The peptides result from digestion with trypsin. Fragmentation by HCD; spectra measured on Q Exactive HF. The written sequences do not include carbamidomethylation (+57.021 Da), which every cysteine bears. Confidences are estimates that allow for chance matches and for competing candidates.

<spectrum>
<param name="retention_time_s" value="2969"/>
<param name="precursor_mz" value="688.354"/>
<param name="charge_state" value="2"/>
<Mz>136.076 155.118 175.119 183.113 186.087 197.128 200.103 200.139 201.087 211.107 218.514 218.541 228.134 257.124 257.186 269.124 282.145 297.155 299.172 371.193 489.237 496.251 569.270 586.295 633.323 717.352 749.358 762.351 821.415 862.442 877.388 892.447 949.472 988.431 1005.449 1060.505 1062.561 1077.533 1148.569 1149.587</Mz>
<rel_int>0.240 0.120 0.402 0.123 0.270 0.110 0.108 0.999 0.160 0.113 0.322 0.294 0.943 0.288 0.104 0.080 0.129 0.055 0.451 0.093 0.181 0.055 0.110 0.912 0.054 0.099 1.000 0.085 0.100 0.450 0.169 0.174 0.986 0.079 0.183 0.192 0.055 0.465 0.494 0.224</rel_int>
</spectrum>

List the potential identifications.
NLAQSIYPAGADR
Conf.: 0.99

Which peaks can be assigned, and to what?
175.119 y1, 489.237 y5, 586.295 y6, 749.358 y7, 862.442 y8, 949.472 y9, 1077.533 y10, 1148.569 y11, 228.134 b2, 299.172 b3, 569.270 y6-NH3, 1060.505 y10-NH3, 211.107 b2-NH3, 282.145 b3-NH3, 496.251 b5-H2O, 200.139 a2, 200.103 internal-AQ, 297.155 internal-PAGA, 136.076 imm. Y

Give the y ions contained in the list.
y1, y5, y6, y7, y8, y9, y10 and y11.